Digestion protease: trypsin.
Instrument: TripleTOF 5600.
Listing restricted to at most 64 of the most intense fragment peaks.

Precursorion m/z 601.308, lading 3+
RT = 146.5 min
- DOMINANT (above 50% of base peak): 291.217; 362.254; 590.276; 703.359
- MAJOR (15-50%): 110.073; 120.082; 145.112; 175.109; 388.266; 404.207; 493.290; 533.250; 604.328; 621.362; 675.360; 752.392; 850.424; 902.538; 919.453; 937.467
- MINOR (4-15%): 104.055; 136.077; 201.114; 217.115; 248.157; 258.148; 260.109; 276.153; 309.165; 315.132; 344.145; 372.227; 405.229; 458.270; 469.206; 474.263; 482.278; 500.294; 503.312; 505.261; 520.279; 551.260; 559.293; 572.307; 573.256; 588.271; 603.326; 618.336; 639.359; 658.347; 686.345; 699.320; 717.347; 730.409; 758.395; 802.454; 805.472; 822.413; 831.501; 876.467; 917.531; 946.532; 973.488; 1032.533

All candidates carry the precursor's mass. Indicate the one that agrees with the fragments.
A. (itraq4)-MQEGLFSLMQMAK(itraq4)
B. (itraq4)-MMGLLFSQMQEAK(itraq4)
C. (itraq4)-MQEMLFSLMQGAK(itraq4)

A; (itraq4)-MQEGLFSLMQMAK(itraq4). Totals of matched b and y ions: 12 for A, 3 for B and 5 for C.

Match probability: 99%
Peak identities: imm(M) (104.06); imm(F) (120.08); a1 (248.16); int. MQ (260.11); b1 (276.15); y1 (291.22); int. QEG (315.13); y2 (362.25); b2 (404.21); y3 (493.29); a3 (505.26); b3 (533.25); b4-NH3 (573.26); b4 (590.28); y4-NH3 (604.33); y4 (621.36); a5 (675.36); b5 (703.36); y5 (752.39); b6 (850.42); b7-H2O (919.45); b7 (937.47); b8-H2O (1032.53)